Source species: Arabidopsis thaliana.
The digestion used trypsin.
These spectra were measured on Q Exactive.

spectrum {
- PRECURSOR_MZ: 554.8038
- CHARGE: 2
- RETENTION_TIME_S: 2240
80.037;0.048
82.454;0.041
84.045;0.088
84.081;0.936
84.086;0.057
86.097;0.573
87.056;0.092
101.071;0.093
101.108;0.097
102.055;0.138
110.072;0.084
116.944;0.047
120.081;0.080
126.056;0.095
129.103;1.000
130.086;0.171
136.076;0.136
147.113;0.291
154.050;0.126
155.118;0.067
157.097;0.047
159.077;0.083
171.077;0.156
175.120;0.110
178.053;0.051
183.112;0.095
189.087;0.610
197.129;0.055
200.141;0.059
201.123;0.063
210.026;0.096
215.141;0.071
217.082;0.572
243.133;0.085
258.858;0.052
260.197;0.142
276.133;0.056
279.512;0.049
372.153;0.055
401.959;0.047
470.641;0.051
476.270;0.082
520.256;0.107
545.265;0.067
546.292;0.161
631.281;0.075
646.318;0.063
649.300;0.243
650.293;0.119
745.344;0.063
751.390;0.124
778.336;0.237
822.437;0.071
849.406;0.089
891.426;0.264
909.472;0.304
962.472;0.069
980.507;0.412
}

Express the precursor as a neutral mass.
Evaluating 2 × (m/z − 1.00728) gives 1107.593 Da.

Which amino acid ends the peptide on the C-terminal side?
K (lysine).

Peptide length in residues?
A total of 10 residues.

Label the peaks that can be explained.
y1 at 147.11, y2 at 260.20, y4 at 476.27, y6 at 751.39, y7 at 822.44, y8 at 909.47, y9 at 980.51, b2 at 200.14, b8 at 849.41, y1-H2O at 129.10, y1-NH3 at 130.09, b2-NH3 at 183.11, a1 at 101.11, parent-NH3²⁺ at 546.29, imm(E-H2O) at 84.05, imm(K-NH3) at 84.08, imm(L/I) at 86.10, imm(Q) at 101.07, imm(E) at 102.06, imm(F) at 120.08

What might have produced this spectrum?
1. KASAFQSELK (confident)
Probably co-isolated: SELEENQMK/2 at m/z 554.25, with b2 at 217.08, y4 at 520.26, y5 at 649.30, y6 at 778.34, y7 at 891.43